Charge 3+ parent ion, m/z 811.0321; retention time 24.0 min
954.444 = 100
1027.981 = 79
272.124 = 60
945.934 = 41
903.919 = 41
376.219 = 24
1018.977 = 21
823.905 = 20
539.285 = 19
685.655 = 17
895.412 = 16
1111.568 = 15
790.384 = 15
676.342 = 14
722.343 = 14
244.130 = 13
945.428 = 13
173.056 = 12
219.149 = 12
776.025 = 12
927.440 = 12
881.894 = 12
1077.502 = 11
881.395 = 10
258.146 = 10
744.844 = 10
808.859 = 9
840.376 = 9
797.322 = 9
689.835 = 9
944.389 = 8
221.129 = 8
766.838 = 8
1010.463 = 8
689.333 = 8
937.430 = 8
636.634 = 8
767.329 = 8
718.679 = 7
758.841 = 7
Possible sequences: {"GDVFTC[+57.0215]SVM[+57.0215]HEALHNHYTQK": "30%", "GDVFTC[+57.0215]SVMH[+57.0215]EALHNHYTQK": "5%"}
Same sequence; the site is what is uncertain.
Measured neutral mass: 2430.074 Da
Marked peaks for the leading candidate:
mz,ion
376.219,y3
539.285,y4
676.342,y5
790.384,y6
927.440,y7
1111.568,y9
689.333,y11²⁺
173.056,b2
272.124,b3
258.146,y2-NH3
244.130,a3
689.835,y11²⁺ M+1

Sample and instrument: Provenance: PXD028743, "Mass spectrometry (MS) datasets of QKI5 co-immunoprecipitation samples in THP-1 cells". Organism of origin: Homo sapiens. Experimental condition: strain: THP-1; material: nuclear lysate; treatment: anti-QKI5 immunoprecipitation. Enzymatic digestion was performed using trypsin. The instrument was Q Exactive, and the fragmentation method was HCD.